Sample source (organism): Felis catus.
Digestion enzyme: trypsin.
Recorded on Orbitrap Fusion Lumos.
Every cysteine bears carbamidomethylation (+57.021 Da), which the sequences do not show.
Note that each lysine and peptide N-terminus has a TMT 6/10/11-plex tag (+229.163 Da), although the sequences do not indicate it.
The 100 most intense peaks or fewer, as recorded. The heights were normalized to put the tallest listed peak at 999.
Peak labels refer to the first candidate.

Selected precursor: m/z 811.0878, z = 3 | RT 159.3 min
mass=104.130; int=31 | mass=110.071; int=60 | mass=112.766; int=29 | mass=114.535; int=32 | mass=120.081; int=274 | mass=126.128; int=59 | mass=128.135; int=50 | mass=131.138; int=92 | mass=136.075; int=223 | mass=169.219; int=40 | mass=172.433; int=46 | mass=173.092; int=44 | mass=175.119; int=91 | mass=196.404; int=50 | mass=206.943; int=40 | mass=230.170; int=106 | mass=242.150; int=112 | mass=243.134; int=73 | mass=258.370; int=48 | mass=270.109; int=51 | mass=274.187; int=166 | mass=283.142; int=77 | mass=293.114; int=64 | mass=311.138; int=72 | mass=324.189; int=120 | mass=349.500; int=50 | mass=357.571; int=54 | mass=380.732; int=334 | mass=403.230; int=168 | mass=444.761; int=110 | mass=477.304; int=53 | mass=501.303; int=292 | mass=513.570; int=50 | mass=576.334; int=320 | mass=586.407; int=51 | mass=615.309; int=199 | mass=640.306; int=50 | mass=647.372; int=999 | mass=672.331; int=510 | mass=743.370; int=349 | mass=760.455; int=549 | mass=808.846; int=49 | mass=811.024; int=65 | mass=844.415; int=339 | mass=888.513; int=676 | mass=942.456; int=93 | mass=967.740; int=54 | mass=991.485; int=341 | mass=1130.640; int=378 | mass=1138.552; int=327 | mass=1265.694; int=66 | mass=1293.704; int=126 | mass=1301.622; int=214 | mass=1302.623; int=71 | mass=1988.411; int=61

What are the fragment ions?
647.372 (b_5), 888.513 (b_7), 760.455 (b_6), 672.331 (y_6), 1130.640 (b_9), 743.370 (y_7), 991.485 (y_9), 844.415 (y_8), 1138.552 (y_10), 576.334 (b_4), 120.081 (imm. F), 136.075 (imm. Y), 1301.622 (y_11), 615.309 (y_5), 403.230 (y_3), 274.187 (y_2), 1293.704 (b_10), 242.150 (internal LQ), 230.170 (tag ion), 131.138 (tag reporter), 175.119 (y_1), 283.142 (internal YF-CO), 243.134 (internal LE), 311.138 (internal YF), 1302.623 (y_11 M+1), 293.114 (internal EY), 126.128 (tag reporter), 477.304 (a_3), 270.109 (internal GPD), 128.135 (tag reporter), 173.092 (internal TA)

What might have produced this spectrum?
AGFAALQLEYFFTAGPDEVR - 99%

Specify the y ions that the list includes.
y1, y2, y3, y5, y6, y7, y8, y9, y10 and y11.

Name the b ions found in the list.
b4, b5, b6, b7, b9 and b10.

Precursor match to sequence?
The error is -0.3 ppm relative to the theoretical m/z of 811.0880.